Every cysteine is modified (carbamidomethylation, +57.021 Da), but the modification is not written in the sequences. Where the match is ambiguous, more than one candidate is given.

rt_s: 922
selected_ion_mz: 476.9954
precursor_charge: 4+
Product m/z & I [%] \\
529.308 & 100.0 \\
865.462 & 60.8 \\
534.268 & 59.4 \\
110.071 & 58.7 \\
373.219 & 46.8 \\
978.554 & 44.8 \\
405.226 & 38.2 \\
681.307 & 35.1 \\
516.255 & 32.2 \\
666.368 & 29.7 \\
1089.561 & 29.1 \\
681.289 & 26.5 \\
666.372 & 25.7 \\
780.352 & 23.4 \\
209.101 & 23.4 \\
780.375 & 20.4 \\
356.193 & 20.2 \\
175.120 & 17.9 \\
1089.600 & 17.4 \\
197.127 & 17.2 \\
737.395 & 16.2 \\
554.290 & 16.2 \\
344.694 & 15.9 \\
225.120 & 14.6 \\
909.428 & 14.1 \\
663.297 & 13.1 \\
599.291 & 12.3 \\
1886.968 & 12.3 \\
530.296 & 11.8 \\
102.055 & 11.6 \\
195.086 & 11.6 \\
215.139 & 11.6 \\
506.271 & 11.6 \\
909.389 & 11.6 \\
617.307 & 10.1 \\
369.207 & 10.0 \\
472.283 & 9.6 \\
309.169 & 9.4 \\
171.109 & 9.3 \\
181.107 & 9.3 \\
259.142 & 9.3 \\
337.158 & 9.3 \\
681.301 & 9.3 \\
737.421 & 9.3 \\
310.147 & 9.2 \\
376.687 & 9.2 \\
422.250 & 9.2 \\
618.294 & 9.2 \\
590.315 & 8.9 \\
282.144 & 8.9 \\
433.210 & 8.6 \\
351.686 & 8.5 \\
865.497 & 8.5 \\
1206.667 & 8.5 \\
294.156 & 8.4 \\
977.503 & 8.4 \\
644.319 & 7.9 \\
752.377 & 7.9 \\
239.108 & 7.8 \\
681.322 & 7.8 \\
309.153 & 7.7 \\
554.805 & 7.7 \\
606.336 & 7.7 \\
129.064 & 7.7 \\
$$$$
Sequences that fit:
- ELAHTM[+15.9949]VELGAAHGVPTR 99%
PTMs: oxidation on M6
Cleavages seen: 10 of 17
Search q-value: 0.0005
Peak labels:
y1 175.120
y3 373.219
y4 472.283
y5 529.308
y6 666.368
y7 737.395
y7++ 369.207
y9 865.462
y10 978.554
y11++ 554.290
y12 1206.667
y2-NH3 259.142
y3-NH3 356.193
y11-H2O 1089.561
b2-H2O 225.120
b4-H2O 433.210
b5-H2O 534.268
b6-H2O 681.301
b7-H2O 780.375
b8-H2O 909.428
a1 102.055
a2 215.139
int. GA 129.064
int. LG 171.109
int. AH-CO 181.107
int. HG 195.086
int. VP 197.127
int. AH 209.101
int. HGV 294.156
int. AHT 310.147
int. GAAH 337.158
imm. H 110.071

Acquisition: Conditions of this sample: organism: Mycobacterium bovis BCG; medium: Sauton medium; extract: SDS-PAGE gel band, in-gel trypsin digest. Digestion: trypsin. Mass spectrometer: TripleTOF 5600.